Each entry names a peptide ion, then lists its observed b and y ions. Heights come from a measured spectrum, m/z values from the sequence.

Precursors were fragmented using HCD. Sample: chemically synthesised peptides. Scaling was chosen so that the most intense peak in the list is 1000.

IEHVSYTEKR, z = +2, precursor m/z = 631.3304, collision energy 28
<pre>
175.119 | 140 <y1>
303.214 | 186 <y2>
380.193 | 281 <b3>
479.261 | 72 <b4>
510.267 | 1000 <y8++>
574.788 | 192 <y9++>
783.400 | 637 <y6>
882.468 | 395 <y7>
</pre>

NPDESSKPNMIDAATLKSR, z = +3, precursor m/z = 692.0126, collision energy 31
<pre>
175.119 | 143 <y1>
212.103 | 389 <b2>
252.169 | 20 <y4++>
262.151 | 114 <y2>
302.692 | 105 <y5++>
327.130 | 89 <b3>
338.211 | 84 <y6++>
373.730 | 210 <y7++>
390.246 | 165 <y3>
431.243 | 168 <y8++>
456.173 | 154 <b4>
487.785 | 82 <y9++>
503.330 | 222 <y4>
543.205 | 51 <b5>
550.737 | 97 <b10++>
553.305 | 43 <y10++>
604.378 | 428 <y5>
607.280 | 26 <b11++>
610.327 | 39 <y11++>
630.237 | 30 <b6>
658.853 | 868 <y12++>
664.793 | 77 <b12++>
675.415 | 399 <y6>
700.312 | 66 <b13++>
722.901 | 139 <y13++>
746.452 | 427 <y7>
766.417 | 198 <y14++>
809.933 | 393 <y15++>
861.479 | 1000 <y8>
874.454 | 372 <y16++>
931.967 | 398 <y17++>
969.427 | 24 <b9>
974.563 | 234 <y9>
980.494 | 50 <y18++>
1100.468 | 59 <b10>
1105.603 | 55 <y10>
1219.646 | 28 <y11>
1316.699 | 180 <y12>
</pre>

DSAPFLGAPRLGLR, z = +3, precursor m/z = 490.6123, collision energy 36
<pre>
175.119 | 179 <y1>
203.066 | 105 <b2>
288.203 | 7 <y2>
345.224 | 18 <y3>
356.235 | 50 <y6++>
391.753 | 27 <y7++>
420.264 | 279 <y8++>
458.309 | 40 <y4>
476.806 | 564 <y9++>
550.340 | 688 <y10++>
598.867 | 1000 <y11++>
634.385 | 133 <y12++>
648.359 | 5 <b13++>
677.901 | 7 <y13++>
711.462 | 30 <y6>
839.521 | 44 <y8>
952.605 | 24 <y9>
1099.673 | 7 <y10>
</pre>

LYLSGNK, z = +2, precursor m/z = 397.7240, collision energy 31
<pre>
147.113 | 123 <y1>
261.156 | 86 <y2>
277.155 | 254 <b2>
318.177 | 211 <y3>
341.182 | 27 <y6++>
405.209 | 537 <y4>
518.293 | 1000 <y5>
681.357 | 467 <y6>
</pre>

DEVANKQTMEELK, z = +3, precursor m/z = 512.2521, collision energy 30
<pre>
147.113 | 571 <y1>
245.077 | 935 <b2>
260.197 | 250 <y2>
344.145 | 104 <b3>
389.239 | 79 <y3>
503.766 | 238 <y8++>
518.282 | 166 <y4>
560.787 | 222 <y9++>
596.306 | 729 <y10++>
645.840 | 1000 <y11++>
649.323 | 126 <y5>
750.370 | 210 <y6>
878.429 | 129 <y7>
1006.524 | 45 <y8>
</pre>

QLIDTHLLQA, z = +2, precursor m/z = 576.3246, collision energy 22
<pre>
218.114 | 1000 <y2>
242.150 | 562 <b2>
331.198 | 120 <y3>
355.234 | 183 <b3>
411.229 | 111 <b7++>
444.282 | 78 <y4>
455.753 | 83 <y8++>
470.261 | 57 <b4>
531.801 | 593 <b9++>
581.341 | 84 <y5>
682.388 | 151 <y6>
708.367 | 176 <b6>
797.415 | 424 <y7>
821.452 | 195 <b7>
910.499 | 984 <y8>
934.536 | 702 <b8>
1023.583 | 74 <y9>
</pre>

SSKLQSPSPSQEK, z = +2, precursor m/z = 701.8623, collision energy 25
<pre>
147.113 | 99 <y1>
175.071 | 16 <b2>
276.155 | 80 <y2>
303.166 | 254 <b3>
416.250 | 435 <b4>
491.246 | 18 <y4>
544.309 | 532 <b5>
588.299 | 249 <y5>
614.830 | 481 <y11++>
628.810 | 22 <b12++>
631.341 | 450 <b6>
658.346 | 78 <y12++>
675.331 | 79 <y6>
728.394 | 21 <b7>
772.384 | 845 <y7>
815.426 | 134 <b8>
859.416 | 1000 <y8>
987.474 | 553 <y9>
999.511 | 17 <b10>
1100.558 | 454 <y10>
1127.569 | 71 <b11>
1228.653 | 13 <y11>
1256.612 | 112 <b12>
</pre>